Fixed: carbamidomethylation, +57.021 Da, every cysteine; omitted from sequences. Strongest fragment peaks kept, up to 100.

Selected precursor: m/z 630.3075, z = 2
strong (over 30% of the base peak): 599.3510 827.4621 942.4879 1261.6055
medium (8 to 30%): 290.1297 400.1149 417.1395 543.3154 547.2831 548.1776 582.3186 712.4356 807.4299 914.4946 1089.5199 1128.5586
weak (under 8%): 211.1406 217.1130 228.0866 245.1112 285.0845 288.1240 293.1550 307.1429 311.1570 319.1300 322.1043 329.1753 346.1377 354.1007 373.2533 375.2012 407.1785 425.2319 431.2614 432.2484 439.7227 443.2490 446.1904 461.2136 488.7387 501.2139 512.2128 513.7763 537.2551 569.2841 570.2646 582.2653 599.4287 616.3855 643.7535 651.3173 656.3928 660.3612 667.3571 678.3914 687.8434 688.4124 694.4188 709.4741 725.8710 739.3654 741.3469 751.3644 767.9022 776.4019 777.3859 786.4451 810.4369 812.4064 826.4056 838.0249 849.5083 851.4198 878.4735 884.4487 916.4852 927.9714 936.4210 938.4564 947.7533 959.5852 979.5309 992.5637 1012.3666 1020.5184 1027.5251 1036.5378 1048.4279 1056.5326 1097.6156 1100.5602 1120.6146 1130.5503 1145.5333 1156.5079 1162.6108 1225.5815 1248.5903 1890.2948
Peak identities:
373.25	y3
599.35	y5
712.44	y6
827.46	y7
942.49	y8
1128.56	y9
548.18	b4
582.32	y5-NH3
694.42	y6-H2O
810.44	y7-NH3
290.13	a2
417.14	int(WDD)
Ranking:
  MWDDLPEVVR (confident, 99%)
PTMs: none
Backbone bonds with an ion: 6 of 9
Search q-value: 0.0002
Protein: D-beta-hydroxybutyrate dehydrogenase, mitochondrial (Bdh1, Q80XN0)
Residues: 260-269
Protein's organism: Mus musculus
Observed mass: 1258.600 Da
Order taken from the database: P6-E7, V8-R10

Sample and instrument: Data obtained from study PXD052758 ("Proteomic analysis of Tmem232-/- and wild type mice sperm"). Taxon: Mus musculus. Sample details: material: sperm from caudal epididymis; time: 8 weeks old; multiplexed genotypes: Tmem232 knockout and wild type. Peptides were produced with trypsin as the protease. Instrument | timsTOF Pro. Processing: isotope clusters collapsed and converted to charge 1; other peaks left as measured.